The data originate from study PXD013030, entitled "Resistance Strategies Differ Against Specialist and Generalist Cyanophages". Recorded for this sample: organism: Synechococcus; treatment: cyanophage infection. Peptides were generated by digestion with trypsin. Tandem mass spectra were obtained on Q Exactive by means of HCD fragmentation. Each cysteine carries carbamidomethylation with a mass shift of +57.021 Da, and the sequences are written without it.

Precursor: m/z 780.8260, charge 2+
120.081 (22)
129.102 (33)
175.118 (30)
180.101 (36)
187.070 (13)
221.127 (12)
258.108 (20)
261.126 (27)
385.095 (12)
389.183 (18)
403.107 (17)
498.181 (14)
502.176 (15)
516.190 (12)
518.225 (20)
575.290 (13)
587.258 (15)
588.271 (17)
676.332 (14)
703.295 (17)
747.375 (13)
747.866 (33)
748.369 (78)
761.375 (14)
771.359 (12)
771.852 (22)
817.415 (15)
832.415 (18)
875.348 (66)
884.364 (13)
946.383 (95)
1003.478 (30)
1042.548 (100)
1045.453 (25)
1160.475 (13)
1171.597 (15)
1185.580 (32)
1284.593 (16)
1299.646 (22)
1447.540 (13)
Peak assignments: 175.12 is y_1, 403.11 is int N(+0.98)GDD, 498.18 is b_5-H2O, 516.19 is b_5, 588.27 is y_4, 703.30 is y_5, 875.35 is y_7, 946.38 is y_8, 1045.45 is y_9, 1160.48 is y_10, 1447.54 is y_13
ID: LN(+0.98)GDDVAGDDYSYR, high, 98%
Mods: deamidation on N2
Chemical formula: C65H93N17O28
Calculated monoisotopic mass: 1559.6376 Da
Precursor error: -0.1 ppm
Bond coverage: 8 of 13
Neutral mass: 1559.637 Da